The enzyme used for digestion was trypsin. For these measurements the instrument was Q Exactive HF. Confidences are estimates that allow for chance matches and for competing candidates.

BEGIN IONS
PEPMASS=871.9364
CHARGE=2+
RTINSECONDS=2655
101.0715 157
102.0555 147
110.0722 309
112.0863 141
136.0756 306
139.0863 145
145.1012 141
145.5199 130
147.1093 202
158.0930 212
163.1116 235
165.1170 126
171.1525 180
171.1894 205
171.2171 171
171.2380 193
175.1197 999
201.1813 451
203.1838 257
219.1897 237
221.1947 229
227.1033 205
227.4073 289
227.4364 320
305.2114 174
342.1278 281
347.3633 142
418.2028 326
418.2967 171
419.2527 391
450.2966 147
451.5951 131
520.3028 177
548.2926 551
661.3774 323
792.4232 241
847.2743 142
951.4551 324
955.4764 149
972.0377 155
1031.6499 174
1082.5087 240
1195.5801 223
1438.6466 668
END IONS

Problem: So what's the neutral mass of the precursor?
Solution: Using (m/z − 1.00728) × 2, the mass is 1741.858 Da.

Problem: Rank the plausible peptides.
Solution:
1) [iTRAQ8plex]-NELMYQLEQDR, probability 0.99

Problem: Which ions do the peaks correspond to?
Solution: imm Q = 101.0715, imm E = 102.0555, imm R-NH3 = 112.0863, imm Y = 136.0756, y1-NH3 = 158.0930, y1 = 175.1197, tag ion = 305.2114, y3 = 418.2028, b1 = 419.2527, a2 = 520.3028, b2 = 548.2926, b3 = 661.3774, b4 = 792.4232, y7 = 951.4551, b5 = 955.4764, y8 = 1082.5087, y9 = 1195.5801